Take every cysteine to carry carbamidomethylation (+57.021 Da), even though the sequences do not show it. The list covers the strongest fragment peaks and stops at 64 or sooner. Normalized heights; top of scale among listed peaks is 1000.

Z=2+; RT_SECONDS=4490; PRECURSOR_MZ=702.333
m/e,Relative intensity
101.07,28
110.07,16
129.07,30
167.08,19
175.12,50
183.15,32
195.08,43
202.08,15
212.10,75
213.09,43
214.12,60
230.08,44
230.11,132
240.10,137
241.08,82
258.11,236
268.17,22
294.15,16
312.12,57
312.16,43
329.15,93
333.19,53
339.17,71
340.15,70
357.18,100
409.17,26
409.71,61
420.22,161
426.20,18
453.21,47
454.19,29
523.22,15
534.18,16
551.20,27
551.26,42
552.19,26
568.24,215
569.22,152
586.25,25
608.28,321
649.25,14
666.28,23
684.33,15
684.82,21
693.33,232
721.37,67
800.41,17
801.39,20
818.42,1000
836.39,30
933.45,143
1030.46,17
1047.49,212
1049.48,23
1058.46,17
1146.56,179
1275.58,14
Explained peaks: 175.12 [y1+]; 333.19 [y3+]; 420.22 [y4+]; 551.26 [y5+]; 608.28 [y6+]; 721.37 [y7+]; 818.42 [y8+]; 409.71 [y8++]; 933.45 [y9+]; 1047.49 [y10+]; 1146.56 [y11+]; 258.11 [b2+]; 357.18 [b3+]; 586.25 [b5+]; 800.41 [y8-H2O+]; 801.39 [y8-NH3+]; 1030.46 [y10-NH3+]; 240.10 [b2-H2O+]; 241.08 [b2-NH3+]; 339.17 [b3-H2O+]; 340.15 [b3-NH3+]; 453.21 [b4-H2O+]; 454.19 [b4-NH3+]; 568.24 [b5-H2O+]; 569.22 [b5-NH3+]; 666.28 [b6-NH3+]; 836.39 [b8-NH3+]; 101.07 [a1+]; 230.11 [a2+]; 693.33 [precursor-H2O++]; 202.08 [internal ND-CO]; 213.09 [internal DP]; 214.12 [internal VN]; 230.08 [internal ND]; 268.17 [internal PLG]; 329.15 [internal VND]; 426.20 [internal VNDP]
Rank 1: QEVNDPLGMSGTR [very strong, 99%]
Modifications: none
Monoisotopic mass: 1402.6511 Da
Bonds covered: 10 of 12
Source protein: Cell division protein FtsA (ftsA, O25629)
Species: Helicobacter pylori

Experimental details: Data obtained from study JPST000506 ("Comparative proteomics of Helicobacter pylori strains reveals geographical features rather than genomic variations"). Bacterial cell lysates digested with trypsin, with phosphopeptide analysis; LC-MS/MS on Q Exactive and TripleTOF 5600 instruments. The sample: organism: Helicobacter pylori. Digestion of the proteins employed trypsin.